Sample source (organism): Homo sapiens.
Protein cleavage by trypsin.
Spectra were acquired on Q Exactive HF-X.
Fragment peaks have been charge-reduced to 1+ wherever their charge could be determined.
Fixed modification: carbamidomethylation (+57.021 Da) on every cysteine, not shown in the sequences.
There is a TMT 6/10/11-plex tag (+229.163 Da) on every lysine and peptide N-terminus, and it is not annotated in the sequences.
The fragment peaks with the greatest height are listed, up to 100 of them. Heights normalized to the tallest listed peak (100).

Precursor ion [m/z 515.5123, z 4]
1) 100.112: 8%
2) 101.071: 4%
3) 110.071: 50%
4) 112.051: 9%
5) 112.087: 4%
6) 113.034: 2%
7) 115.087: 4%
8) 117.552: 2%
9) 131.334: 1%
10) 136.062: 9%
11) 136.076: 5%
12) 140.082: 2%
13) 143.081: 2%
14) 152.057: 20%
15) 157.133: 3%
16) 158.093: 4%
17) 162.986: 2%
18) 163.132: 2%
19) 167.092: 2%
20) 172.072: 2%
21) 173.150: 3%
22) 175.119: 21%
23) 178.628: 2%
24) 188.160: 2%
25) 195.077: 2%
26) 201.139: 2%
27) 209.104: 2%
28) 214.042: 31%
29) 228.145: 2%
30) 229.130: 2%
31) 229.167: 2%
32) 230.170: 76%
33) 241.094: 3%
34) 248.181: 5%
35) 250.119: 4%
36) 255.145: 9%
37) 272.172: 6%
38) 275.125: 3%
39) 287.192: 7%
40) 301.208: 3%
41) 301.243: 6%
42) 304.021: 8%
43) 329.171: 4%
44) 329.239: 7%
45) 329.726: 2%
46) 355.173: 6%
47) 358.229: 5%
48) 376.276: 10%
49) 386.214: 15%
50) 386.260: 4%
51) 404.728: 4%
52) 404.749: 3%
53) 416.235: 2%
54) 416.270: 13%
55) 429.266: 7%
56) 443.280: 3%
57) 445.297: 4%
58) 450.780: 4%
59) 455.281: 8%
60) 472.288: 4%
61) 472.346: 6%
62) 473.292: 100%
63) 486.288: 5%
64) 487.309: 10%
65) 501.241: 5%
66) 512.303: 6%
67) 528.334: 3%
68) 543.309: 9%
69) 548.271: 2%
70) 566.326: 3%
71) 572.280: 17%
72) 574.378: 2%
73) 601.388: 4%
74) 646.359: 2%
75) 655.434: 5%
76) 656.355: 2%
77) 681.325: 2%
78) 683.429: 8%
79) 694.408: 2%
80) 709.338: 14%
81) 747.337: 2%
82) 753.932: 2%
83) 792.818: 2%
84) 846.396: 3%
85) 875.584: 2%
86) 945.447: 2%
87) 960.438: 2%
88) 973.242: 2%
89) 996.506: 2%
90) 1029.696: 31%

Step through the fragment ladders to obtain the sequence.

Taking the precursor at m/z 515.5123 with its charge of 4+, we get a neutral mass of 2058.020 Da.

Start at 19.018 (water plus a proton) and follow the y series from the C-terminus:
y1 175.119: +156.101 = R
y2 272.172: +97.053 = P
y3 386.214: +114.042 = N
y4 501.241: +115.027 = D
y5 572.280: +71.039 = A
y6 709.338: +137.058 = H
y7 846.396: +137.058 = H
y8 960.438: +114.042 = N
Remainder from the last y ion to MH+: 1098.59 = unidentified residues

b series | from N-terminus | start H+ (1.007):
b1 329.239: +328.232 = V with the terminal +229.16
b2 416.270: +87.031 = S
b3 473.292: +57.022 = G
b5 683.429: +210.137 = a mass that would fit L/I + P

Between the cleavages of b 683.429 and y 960.438, by the precursor mass: 416.17 = unidentified residues

Sequence with mass gaps: VSG[gap 210.137][gap 416.17]NHHADNPR.

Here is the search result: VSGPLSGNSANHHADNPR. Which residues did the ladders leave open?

PL weighs 210.137, for the gap of 210.137.
SGNSA weighs 416.166, for the gap of 416.17.
Total: 2058.019 Da calculated, 2058.020 Da from the precursor.

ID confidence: firm, 99%
Ions assigned: 175.119 (y1) | 272.172 (y2) | 386.214 (y3) | 501.241 (y4) | 572.280 (y5) | 709.338 (y6) | 355.173 (y6^2) | 846.396 (y7) | 960.438 (y8) | 329.239 (b1) | 416.270 (b2) | 473.292 (b3) | 683.429 (b5) | 158.093 (y1-NH3) | 255.145 (y2-NH3) | 455.281 (b3-H2O) | 301.243 (a1) | 445.297 (a3) | 655.434 (a5) | 172.072 (int(GN)) | 209.104 (int(HA)) | 275.125 (int(HH)) | 110.071 (H immonium) | 112.087 (R-NH3 immonium) | 230.170 (whole tag)